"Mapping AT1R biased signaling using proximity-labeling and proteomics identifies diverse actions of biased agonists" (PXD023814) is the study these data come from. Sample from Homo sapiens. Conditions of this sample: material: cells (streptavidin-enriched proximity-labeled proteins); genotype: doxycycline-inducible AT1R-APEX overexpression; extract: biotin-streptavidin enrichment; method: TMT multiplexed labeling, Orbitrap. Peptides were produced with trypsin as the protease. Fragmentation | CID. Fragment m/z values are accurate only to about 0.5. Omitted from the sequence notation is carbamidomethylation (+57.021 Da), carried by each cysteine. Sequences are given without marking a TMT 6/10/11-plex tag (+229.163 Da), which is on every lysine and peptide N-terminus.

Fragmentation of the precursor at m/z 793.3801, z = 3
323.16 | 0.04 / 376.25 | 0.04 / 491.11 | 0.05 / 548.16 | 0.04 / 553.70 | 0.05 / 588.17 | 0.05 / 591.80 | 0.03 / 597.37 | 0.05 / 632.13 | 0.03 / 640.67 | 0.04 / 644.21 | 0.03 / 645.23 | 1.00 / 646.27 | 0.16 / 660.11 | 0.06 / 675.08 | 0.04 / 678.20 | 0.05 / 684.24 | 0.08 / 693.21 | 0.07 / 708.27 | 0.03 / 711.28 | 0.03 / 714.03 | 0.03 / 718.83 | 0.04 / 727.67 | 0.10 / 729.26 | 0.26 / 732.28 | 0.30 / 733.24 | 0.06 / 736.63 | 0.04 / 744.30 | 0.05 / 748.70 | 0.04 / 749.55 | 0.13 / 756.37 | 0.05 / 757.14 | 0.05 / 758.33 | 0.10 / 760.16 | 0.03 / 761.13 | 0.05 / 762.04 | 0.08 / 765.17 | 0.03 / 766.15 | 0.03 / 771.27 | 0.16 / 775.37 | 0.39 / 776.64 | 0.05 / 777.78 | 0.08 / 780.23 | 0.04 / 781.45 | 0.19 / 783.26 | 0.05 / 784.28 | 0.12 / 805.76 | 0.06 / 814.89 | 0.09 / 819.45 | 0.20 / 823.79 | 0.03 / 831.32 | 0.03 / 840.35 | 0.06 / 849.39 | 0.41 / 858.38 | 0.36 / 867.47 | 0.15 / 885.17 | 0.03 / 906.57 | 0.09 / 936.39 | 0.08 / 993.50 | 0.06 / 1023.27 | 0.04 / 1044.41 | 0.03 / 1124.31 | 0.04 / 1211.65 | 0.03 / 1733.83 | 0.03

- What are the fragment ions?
  376.25,y1+
491.11,y2+
645.23,y4+
732.28,y5+
819.45,y6+
906.57,y7+
993.50,y8+
678.20,y12++
858.38,y16++
849.39,b7+
936.39,b8+
1023.27,b9+
1124.31,b10+
1211.65,b11+
693.21,b13++
780.23,b15++
823.79,b16++
1733.83,b17+
867.47,b17++
756.37,y14-H2O++
831.32,b7-H2O+
553.70,b10-H2O++
597.37,b11-H2O++
684.24,b13-H2O++
727.67,b14-H2O++
771.27,b15-H2O++
814.89,y15++ or b16-H2O++
646.27,y4+ iso1
733.24,y5+ iso1

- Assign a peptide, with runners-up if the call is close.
  DSGSSSVSSTSSSSSSSPGDK - almost certain

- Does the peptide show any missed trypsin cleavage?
  No.

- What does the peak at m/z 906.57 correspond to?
  At m/z 906.57 the ion is y7+, which denotes the last 7 residues (SSSPGDK), charge 1+.

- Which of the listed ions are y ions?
  y1, y2, y4, y5, y6, y7, y8, y12 and y16.